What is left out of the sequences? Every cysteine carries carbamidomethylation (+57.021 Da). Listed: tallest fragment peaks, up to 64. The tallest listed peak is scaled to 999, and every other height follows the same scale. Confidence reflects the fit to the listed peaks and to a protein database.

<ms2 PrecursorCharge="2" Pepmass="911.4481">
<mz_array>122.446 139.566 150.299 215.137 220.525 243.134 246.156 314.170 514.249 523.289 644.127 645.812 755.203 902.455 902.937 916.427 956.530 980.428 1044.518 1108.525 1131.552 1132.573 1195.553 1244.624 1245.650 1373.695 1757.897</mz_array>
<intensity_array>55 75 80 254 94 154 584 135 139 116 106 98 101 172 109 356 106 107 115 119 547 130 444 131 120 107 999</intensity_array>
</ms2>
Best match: ELAAEISKLETEM(ox)DAR
Assignment confidence: high
Also possible: none
PTMs: oxidation on M13
Elemental formula: C75H128N20O30S
Theoretical neutral mass: 1820.8826 Da
Precursor error: -0.5 ppm
Backbone bonds with an ion: 7 of 15
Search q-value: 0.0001
Protein: ubiquitinyl hydrolase 1 (LOC113493448, A0A7E5VG09)
Location: 38-53
Organism: Trichoplusia ni
Ion assignments: 215.137 (a2) | 243.134 (b2) | 246.156 (y2) | 314.170 (b3) | 514.249 (b5) | 645.812 (y11-H2O++) | 902.455 (prec-H2O++) | 902.937 (prec-NH3++) | 916.427 (y8-CH4SO) | 980.428 (y8) | 1108.525 (y9) | 1131.552 (y10-CH4SO) | 1195.553 (y10)

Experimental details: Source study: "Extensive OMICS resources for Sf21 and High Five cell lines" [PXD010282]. The study's record names Spodoptera frugiperda and Trichoplusia ni. Sample conditions: strain: High Five; material: cells; extract: tryptic peptides, high pH reversed-phase prefractionated; method: MaxQuant Andromeda peak list, HCD FTMS. Protease: trypsin. Fragment peaks have been charge-reduced to 1+ wherever their charge could be determined.